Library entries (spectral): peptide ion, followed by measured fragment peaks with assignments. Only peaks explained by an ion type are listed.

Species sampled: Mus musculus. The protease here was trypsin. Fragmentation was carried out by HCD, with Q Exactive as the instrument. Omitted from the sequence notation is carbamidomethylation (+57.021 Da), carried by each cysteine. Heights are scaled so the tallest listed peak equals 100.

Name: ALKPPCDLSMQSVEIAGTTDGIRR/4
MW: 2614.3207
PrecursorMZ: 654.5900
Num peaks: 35
185.1291 10 b2
251.1680 11 y4^2
438.2389 10 y8^2
470.1715 23 int. PPCD
473.7578 20 y9^2
483.2477 6 b9-NH3^2
501.3277 21 y4
530.3004 24 y10^2
583.2533 11 int. PPCDL
585.8152 6 y11-H2O^2
586.3209 6 y11-H2O^2 M+1
594.8217 55 y11^2
644.3560 39 y12^2
670.2856 8 int. PPCDLS
678.8693 7 y13-H2O^2
687.8719 100 y13^2
742.8955 13 y14-H2O^2
743.3904 35 y14-NH3^2
751.9009 64 y14^2
768.3774 35 y21^3
782.3880 21 b7
811.0778 19 y22^3
817.4213 41 y15^2
851.9307 5 y16-H2O^2
852.4273 12 y16-NH3^2
858.4496 6 y8-NH3
860.9379 63 y16^2
895.4791 9 b8
917.4770 8 y17^2
964.4963 11 b9-H2O
974.9918 7 y18^2
975.4947 11 y18^2 M+1
982.5038 14 b9
1103.5309 7 y20^2
1113.5370 8 b10
Match confidence: 99%

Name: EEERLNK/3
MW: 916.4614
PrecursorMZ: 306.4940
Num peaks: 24
84.0452 100 imm. E-H2O
84.0816 50 imm. K-NH3
86.0973 22 imm. L/I
87.0561 5 imm. N
101.1080 2 imm. K
102.0556 27 a1
112.0875 4 imm. R-NH3
129.1027 42 y1-H2O
130.0867 17 y1-NH3
147.1131 22 y1
231.0977 2 a2
241.0825 14 b2-H2O
244.1297 5 y2-NH3
257.1614 2 y4-NH3^2
261.1566 8 y2
265.6747 29 y4^2
321.1907 20 y5-H2O^2
330.1961 24 y5^2
374.2411 3 y3
384.2360 4 int. RLN
385.7122 17 y6-H2O^2
394.7175 6 y6^2
513.2782 5 int. ERLN
526.2269 7 b4-H2O
Match confidence: 99%